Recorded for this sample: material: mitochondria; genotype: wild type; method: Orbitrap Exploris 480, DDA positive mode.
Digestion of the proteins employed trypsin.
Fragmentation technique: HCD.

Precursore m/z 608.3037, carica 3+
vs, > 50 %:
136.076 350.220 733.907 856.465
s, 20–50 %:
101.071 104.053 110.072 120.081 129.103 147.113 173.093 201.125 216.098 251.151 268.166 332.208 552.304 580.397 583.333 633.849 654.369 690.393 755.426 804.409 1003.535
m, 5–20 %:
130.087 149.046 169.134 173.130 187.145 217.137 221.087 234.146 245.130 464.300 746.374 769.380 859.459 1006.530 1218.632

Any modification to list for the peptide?
No modifications to list.

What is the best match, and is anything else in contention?
#1 ATIMGMSQFTTASHIAR (0.99)

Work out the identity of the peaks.
583.333 [y5], 654.369 [y6 +A], 755.426 [y7 +T], 856.465 [y8 +T], 1003.535 [y9 +F], 1218.632 [y11 +SQ], 769.380 [y14++ +MGM], 173.093 [b2 +AT], 268.166 [b3-H2O], 101.071 [imm(Q)], 104.053 [imm(M)], 110.072 [imm(H)], 120.081 [imm(F)]

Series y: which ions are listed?
y5, y6, y7, y8, y9, y11 and y14.